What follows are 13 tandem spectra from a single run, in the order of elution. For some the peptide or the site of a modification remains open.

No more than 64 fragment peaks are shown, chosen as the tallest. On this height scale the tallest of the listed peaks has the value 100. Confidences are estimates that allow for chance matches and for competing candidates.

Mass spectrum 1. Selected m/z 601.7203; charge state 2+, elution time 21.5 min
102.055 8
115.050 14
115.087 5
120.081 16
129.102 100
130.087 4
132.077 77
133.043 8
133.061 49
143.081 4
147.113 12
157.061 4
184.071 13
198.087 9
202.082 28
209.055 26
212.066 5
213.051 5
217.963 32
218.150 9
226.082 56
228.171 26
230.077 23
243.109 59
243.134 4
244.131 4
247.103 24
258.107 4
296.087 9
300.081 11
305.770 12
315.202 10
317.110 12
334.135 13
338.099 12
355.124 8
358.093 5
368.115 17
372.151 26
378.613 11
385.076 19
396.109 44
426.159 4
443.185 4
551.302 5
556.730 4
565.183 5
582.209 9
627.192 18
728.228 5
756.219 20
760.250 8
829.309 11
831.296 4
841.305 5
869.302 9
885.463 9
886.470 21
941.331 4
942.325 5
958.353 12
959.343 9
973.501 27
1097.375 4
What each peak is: [(133.061, "y1"), (247.103, "y2"), (334.135, "y3"), (760.250, "y6"), (243.109, "b2"), (372.151, "b3"), (443.185, "b4"), (756.219, "b6"), (869.302, "b7"), (115.050, "y1-H2O"), (230.077, "y2-NH3"), (317.110, "y3-NH3"), (582.209, "y5-H2O"), (942.325, "y8-H2O"), (226.082, "b2-NH3"), (355.124, "b3-NH3"), (426.159, "b4-NH3"), (728.228, "a6"), (841.305, "a7"), (385.076, "internal-AC[Carbamidomethyl]E[Cation:Al]"), (102.055, "imm E"), (133.043, "imm C(cam)")]
Proposed peptide: NQEAC[Carbamidomethyl]ELSNN, carrying an aluminium ion in place of three protons (+23.958 Da) at an undetermined site
ID confidence: probable, 90%

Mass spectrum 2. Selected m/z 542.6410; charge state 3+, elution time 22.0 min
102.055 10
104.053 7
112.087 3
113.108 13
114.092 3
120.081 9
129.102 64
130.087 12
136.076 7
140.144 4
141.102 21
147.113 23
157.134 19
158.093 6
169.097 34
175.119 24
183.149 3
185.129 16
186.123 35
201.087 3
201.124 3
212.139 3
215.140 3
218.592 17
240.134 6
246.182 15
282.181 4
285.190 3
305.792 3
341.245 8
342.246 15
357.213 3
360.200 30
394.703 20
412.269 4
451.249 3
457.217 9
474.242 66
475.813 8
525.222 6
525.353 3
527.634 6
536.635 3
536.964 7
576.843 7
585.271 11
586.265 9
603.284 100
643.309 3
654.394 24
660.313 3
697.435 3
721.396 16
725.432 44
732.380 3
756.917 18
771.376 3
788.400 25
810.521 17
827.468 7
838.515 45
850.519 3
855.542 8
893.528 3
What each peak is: [(175.119, "y1"), (360.200, "y4"), (474.242, "y5"), (603.284, "y6"), (788.400, "y7"), (394.703, "y7 2+"), (451.249, "y8 2+"), (721.396, "y13 2+"), (756.917, "y14 2+"), (185.129, "b2"), (412.269, "b4"), (525.353, "b5"), (654.394, "b6"), (725.432, "b7"), (838.515, "b8"), (576.843, "b10 2+"), (158.093, "y1-NH3"), (457.217, "y5-NH3"), (585.271, "y6-H2O"), (586.265, "y6-NH3"), (771.376, "y7-NH3"), (157.134, "a2"), (697.435, "a7"), (810.521, "a8"), (536.635, "prec-H2O 3+"), (536.964, "prec-NH3 3+"), (201.087, "internal-EA"), (102.055, "imm E"), (112.087, "imm R-NH3")]
Proposed peptide: LAARLEALK[Carbamidomethyl]ENGGAR
ID confidence: likely, 75%
Also possible: other, unlikely, 25%

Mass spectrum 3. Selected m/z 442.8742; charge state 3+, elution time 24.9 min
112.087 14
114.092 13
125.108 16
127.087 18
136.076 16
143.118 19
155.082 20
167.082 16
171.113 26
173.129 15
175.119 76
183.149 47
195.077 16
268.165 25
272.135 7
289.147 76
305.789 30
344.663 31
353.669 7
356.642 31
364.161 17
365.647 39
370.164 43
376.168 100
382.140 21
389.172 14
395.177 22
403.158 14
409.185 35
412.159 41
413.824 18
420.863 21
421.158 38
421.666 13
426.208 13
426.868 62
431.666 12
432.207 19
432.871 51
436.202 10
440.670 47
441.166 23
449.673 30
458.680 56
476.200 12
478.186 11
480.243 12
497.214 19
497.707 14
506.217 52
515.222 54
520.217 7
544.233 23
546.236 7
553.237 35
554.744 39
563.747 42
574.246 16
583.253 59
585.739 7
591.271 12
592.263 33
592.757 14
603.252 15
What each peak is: [(175.119, "y1"), (289.147, "y4 2+"), (365.647, "y5 2+"), (458.680, "y7 2+"), (515.222, "y8 2+"), (563.747, "y9 2+"), (376.168, "y9 3+"), (272.135, "y2-H2O"), (356.642, "y5-H2O 2+"), (449.673, "y7-H2O 2+"), (506.217, "y8-H2O 2+"), (554.744, "y9-H2O 2+"), (173.129, "a2"), (268.165, "internal-PLG"), (112.087, "imm R-NH3")]
Proposed peptide: LSPLGEEMRDR, carrying an aluminium ion in place of three protons (+23.958 Da) at an undetermined site
ID confidence: probable, 90%

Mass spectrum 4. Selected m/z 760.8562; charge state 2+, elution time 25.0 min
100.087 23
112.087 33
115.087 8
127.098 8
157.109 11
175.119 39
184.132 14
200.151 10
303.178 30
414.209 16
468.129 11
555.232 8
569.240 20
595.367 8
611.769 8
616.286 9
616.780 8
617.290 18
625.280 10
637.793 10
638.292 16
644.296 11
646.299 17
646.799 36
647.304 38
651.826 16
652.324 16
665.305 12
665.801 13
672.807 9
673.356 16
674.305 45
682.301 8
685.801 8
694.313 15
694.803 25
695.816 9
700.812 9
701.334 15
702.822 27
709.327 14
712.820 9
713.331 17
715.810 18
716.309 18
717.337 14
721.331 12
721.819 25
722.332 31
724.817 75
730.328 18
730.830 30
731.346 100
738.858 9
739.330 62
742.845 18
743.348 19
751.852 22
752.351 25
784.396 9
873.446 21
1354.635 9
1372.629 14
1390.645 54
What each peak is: [(175.119, "y1"), (303.178, "y3"), (673.356, "y6"), (873.446, "y8"), (638.292, "b11 2+"), (157.109, "y1-H2O"), (414.209, "y4-H2O"), (784.396, "y7-H2O"), (751.852, "prec-H2O 2+"), (752.351, "prec-NH3 2+"), (112.087, "imm R-NH3")]
Proposed peptide: VEPLRAELQEGAR, carrying an iron(III) ion in place of three protons (+52.911 Da) at an undetermined site
ID confidence: possible, 40%
Also possible: other, possible, 60%

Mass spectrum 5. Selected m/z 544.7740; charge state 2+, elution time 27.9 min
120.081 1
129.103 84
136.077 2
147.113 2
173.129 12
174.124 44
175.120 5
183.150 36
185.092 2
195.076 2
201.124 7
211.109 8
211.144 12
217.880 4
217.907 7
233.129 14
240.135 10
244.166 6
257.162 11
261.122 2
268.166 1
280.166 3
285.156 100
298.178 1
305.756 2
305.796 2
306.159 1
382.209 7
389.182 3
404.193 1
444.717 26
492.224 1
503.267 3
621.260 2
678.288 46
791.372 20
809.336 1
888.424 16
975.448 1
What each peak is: [(175.120, "y1"), (306.159, "y2"), (492.224, "y3"), (621.260, "y4"), (678.288, "y5"), (791.372, "y6"), (888.424, "y7"), (444.717, "y7 2+"), (975.448, "y8"), (201.124, "b2"), (298.178, "b3"), (280.166, "b3-H2O"), (173.129, "a2"), (268.166, "internal-PLG")]
Proposed peptide: LSPLGEE[Carbamidomethyl]MR
ID confidence: likely, 70%
Also possible: other, unlikely, 30%

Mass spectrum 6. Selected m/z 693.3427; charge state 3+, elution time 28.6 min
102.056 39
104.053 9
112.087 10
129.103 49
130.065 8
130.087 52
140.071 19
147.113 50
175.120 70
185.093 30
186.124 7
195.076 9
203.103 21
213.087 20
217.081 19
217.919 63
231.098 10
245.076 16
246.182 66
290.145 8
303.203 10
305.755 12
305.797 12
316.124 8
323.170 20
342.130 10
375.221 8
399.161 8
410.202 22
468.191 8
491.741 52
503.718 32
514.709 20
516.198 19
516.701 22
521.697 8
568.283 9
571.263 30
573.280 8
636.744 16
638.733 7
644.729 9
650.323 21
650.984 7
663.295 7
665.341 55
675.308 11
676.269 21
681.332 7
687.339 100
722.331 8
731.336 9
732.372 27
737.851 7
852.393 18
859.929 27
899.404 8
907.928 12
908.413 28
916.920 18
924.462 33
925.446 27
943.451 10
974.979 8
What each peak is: [(147.113, "y1"), (246.182, "y2"), (375.221, "y3"), (732.372, "y6"), (568.283, "y9 2+"), (859.929, "y14 2+"), (924.462, "y15 2+"), (974.979, "y16 2+"), (650.323, "y16 3+"), (231.098, "b2"), (943.451, "b8"), (731.336, "b12 2+"), (852.393, "b14 2+"), (916.920, "b15 2+"), (129.103, "y1-H2O"), (130.087, "y1-NH3"), (213.087, "b2-H2O"), (342.130, "b3-H2O"), (925.446, "b8-H2O"), (722.331, "b12-H2O 2+"), (907.928, "b15-H2O 2+"), (908.413, "b15-NH3 2+"), (102.056, "a1"), (203.103, "a2"), (687.339, "prec-H2O 3+"), (104.053, "imm M"), (112.087, "imm R-NH3")]
Proposed peptide: ETEGLRQEMSK[Carbamidomethyl]DLEEVK
ID confidence: possible, 40%
Also possible: ETEGLRQEM[Carbamidomethyl]SKDLEEVK, unlikely, 30%; other, unlikely, 30%

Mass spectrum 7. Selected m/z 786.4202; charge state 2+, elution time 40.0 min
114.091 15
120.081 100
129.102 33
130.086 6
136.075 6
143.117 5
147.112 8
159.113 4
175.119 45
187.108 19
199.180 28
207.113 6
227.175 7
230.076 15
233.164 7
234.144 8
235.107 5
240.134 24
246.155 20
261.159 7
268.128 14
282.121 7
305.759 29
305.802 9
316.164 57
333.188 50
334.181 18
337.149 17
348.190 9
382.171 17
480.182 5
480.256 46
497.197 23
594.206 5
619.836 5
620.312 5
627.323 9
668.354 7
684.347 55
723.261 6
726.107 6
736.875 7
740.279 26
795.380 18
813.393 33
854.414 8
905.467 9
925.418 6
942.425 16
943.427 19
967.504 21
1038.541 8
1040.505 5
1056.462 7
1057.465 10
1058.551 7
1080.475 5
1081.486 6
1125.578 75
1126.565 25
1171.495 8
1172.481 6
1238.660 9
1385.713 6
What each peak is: [(147.112, "y1"), (668.354, "y5"), (854.414, "y6"), (967.504, "y7"), (1038.541, "y8"), (1125.578, "y9"), (1238.660, "y10"), (619.836, "y10 2+"), (1385.713, "y11"), (736.875, "y12 2+"), (187.108, "b2"), (334.181, "b3"), (129.102, "y1-H2O"), (130.086, "y1-NH3"), (316.164, "b3-H2O"), (159.113, "a2"), (348.190, "internal-SFL"), (120.081, "imm F"), (136.075, "imm Y")]
Proposed peptide: VSFLSALE[Carbamidomethyl]EYTKK
ID confidence: likely, 65%
Also possible: VSFLSALEEYTK[Carbamidomethyl]K, unlikely, 5%; other, unlikely, 30%

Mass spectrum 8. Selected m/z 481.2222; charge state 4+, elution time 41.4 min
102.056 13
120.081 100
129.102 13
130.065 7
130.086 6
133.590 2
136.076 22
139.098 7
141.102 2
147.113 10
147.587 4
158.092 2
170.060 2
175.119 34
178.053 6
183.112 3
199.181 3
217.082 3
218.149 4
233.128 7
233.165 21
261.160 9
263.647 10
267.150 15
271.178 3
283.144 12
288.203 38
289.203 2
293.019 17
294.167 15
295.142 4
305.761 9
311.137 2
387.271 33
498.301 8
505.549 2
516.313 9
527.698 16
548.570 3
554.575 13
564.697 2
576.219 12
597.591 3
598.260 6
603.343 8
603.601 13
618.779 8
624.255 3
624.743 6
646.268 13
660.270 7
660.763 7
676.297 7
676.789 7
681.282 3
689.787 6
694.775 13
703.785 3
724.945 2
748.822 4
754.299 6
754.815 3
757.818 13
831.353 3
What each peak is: [(175.119, "y1"), (288.203, "y2"), (387.271, "y3"), (516.313, "y4"), (603.343, "y5"), (618.779, "y11 2+"), (676.297, "y12 2+"), (757.818, "y13 2+"), (831.353, "y14 2+"), (261.160, "b2"), (158.092, "y1-NH3"), (271.178, "y2-NH3"), (498.301, "y4-H2O"), (748.822, "y13-H2O 2+"), (233.165, "a2"), (217.082, "internal-SE"), (267.150, "internal-FF-CO"), (283.144, "internal-FY-CO"), (295.142, "internal-FF"), (311.137, "internal-FY"), (102.056, "imm E"), (120.081, "imm F"), (136.076, "imm Y")]
Proposed peptide: IFFYDSENPPASEVLR plus a calcium ion in place of two protons (+37.947 Da), site not determined
ID confidence: probable, 90%

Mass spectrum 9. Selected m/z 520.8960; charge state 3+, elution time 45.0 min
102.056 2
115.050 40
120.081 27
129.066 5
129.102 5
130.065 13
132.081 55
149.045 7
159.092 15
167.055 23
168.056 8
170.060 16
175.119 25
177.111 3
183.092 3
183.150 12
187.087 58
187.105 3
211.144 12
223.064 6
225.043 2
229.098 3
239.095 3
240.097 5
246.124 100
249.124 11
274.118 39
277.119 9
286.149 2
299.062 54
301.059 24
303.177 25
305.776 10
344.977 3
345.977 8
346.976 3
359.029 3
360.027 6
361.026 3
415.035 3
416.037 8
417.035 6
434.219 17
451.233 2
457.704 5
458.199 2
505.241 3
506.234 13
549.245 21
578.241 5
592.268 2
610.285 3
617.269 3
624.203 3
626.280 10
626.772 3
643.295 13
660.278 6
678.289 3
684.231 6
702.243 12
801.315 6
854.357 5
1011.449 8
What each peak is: [(175.119, "y1"), (303.177, "y2"), (434.219, "y3"), (549.245, "y4"), (702.243, "y5"), (801.315, "y6"), (457.704, "y7 2+"), (1011.449, "y8"), (506.234, "y8 2+"), (274.118, "b2"), (286.149, "y2-NH3"), (684.231, "y5-H2O"), (246.124, "a2"), (578.241, "internal-PLVE[Cation:Al]D"), (102.056, "imm E"), (120.081, "imm F"), (159.092, "imm W")]
Proposed peptide: SWFEPLVEDMQR and an aluminium ion in place of three protons (+23.958 Da), position not fixed by the fragments
ID confidence: probable, 90%

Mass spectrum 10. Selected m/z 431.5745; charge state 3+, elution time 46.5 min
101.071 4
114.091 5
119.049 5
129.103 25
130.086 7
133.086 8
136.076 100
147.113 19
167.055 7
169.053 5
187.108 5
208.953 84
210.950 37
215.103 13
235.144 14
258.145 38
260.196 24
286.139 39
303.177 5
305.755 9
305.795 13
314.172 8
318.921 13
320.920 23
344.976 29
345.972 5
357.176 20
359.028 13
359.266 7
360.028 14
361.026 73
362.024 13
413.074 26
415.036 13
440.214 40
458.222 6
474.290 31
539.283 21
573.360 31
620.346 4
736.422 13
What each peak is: [(147.113, "y1"), (260.196, "y2"), (359.266, "y3"), (474.290, "y4"), (573.360, "y5"), (736.422, "y6"), (286.139, "b2"), (357.176, "b3"), (458.222, "b4"), (129.103, "y1-H2O"), (130.086, "y1-NH3"), (440.214, "b4-H2O"), (539.283, "b5-H2O"), (258.145, "a2"), (187.108, "internal-VD-CO"), (215.103, "internal-VD"), (314.172, "internal-VDV"), (136.076, "imm Y")]
Proposed peptide: [Carbamidomethyl]-DLATVYVDVLK
ID confidence: possible, 60%
Also possible: D[Carbamidomethyl]LATVYVDVLK, unlikely, 10%; other, unlikely, 30%

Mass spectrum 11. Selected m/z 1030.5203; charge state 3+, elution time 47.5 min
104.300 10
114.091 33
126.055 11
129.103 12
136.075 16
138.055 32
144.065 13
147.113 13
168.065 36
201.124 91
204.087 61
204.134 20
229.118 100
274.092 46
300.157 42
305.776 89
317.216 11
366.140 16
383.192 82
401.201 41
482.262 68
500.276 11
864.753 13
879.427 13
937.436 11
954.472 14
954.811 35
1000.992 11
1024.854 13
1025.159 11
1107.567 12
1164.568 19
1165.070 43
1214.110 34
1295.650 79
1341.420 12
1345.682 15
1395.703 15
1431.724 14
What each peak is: [(147.113, "y1"), (204.134, "y2"), (317.216, "y3"), (879.427, "y16 2+"), (1000.992, "y18 2+"), (1164.568, "y21 2+"), (1214.110, "y22 2+"), (1295.650, "y23 2+"), (1395.703, "y25 2+"), (229.118, "b2"), (300.157, "b3"), (401.201, "b4"), (500.276, "b5"), (129.103, "y1-H2O"), (383.192, "b4-H2O"), (482.262, "b5-H2O"), (201.124, "a2"), (1024.854, "prec-NH3 3+"), (136.075, "imm Y"), (1165.070, "y21 2+ iso1")]
Proposed peptide: DLATVYVDVLKDSGRDYVSQFE[Carbamidomethyl]GSALGK
ID confidence: unlikely, 15%
Also possible: DLATVYVDVLKDSGRD[Carbamidomethyl]YVSQFEGSALGK, unlikely, 15%; other, likely, 70%

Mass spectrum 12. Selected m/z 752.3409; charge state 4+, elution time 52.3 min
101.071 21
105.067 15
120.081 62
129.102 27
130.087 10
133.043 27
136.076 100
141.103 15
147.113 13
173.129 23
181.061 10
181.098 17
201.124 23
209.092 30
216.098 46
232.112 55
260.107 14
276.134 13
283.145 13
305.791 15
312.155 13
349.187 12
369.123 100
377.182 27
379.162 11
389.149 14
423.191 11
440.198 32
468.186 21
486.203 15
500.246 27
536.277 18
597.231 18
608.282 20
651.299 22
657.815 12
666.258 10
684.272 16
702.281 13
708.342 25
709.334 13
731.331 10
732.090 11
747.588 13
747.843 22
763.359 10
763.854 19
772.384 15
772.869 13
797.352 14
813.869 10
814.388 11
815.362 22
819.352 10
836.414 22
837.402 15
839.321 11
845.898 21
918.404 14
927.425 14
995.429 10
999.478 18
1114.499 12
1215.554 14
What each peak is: no assignments
Proposed peptide: unidentified

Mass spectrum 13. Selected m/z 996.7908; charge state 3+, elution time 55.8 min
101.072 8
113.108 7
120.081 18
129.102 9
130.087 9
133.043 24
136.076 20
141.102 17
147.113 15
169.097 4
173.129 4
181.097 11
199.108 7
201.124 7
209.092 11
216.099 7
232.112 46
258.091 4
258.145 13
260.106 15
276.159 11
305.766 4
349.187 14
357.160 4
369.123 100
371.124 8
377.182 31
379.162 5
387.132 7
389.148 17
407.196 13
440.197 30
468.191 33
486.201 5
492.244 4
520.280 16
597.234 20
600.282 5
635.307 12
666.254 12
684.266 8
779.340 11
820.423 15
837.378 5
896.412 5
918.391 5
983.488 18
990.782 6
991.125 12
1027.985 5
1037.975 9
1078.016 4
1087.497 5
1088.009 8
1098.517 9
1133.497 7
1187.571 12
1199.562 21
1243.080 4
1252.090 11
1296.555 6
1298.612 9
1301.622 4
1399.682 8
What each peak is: no assignments
Proposed peptide: unidentified

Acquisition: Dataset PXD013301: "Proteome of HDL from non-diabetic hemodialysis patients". Biological source: Homo sapiens. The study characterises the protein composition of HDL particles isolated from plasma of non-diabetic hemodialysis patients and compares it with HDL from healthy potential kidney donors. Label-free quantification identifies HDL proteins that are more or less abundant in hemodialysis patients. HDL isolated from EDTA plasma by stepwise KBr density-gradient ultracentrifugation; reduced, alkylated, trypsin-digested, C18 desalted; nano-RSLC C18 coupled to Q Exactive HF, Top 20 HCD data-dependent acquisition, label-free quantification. The sample: material: HDL from plasma; clinical group: healthy control (potential kidney donor). The protease here was trypsin.